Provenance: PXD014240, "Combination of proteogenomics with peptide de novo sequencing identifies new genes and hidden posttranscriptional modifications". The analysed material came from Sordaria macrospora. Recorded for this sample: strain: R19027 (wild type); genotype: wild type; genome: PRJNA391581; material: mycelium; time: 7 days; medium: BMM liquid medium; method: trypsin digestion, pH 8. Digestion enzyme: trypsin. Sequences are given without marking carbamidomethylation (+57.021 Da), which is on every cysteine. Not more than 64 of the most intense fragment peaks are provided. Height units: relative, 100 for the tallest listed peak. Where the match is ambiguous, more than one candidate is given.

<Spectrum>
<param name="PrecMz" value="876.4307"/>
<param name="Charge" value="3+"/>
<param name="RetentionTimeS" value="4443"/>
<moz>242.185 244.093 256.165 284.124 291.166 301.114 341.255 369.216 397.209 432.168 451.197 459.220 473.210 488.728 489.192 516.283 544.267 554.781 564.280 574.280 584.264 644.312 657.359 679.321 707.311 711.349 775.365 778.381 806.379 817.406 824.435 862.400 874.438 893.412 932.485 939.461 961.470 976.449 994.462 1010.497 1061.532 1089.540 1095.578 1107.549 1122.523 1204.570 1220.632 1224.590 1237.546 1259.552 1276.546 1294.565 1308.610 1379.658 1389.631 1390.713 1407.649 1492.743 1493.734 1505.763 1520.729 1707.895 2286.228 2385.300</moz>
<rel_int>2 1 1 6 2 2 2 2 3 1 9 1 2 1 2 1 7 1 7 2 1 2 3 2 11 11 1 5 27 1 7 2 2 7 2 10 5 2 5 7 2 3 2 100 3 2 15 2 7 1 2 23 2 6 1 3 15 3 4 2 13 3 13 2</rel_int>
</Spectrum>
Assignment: NRSDAYVSTQDGLLPADIFICGSK, probability 99%
Mods: only the fixed ones; Elemental formula: C113H179N31O39S; Mass error: +0.2 ppm; Share of listed intensity explained: 82%; Protein's organism: Sordaria macrospora; Order taken from the database: N1-D4, A5-Y6, G22-K24
Peak assignments: y10 = 1107.549, b7 = 806.379, b12 = 1294.565, y11 = 1220.632, b13 = 1407.649, b14 = 1520.729, b6 = 707.311, y6 = 711.349, y8 = 939.461, y4 = 451.197, b11 = 1237.546, y9 = 1010.497, y7 = 824.435, y5 = 564.280, b8 = 893.412, int(PAD) = 284.124, a13 = 1379.658, a7 = 778.381, b9 = 994.462, a14 iso1 = 1493.734, int(LPAD) = 397.209, b10 = 1122.523, a14 = 1492.743, y10-H2O = 1089.540, int(PADIFI) = 657.359, b9-H2O = 976.449, b12-H2O = 1276.546, b4 = 473.210, y14 = 1505.763, y3 = 291.166, int(QDG) = 301.114, b13-H2O = 1389.631, int(QD) = 244.093, b9-H2O^2+ = 488.728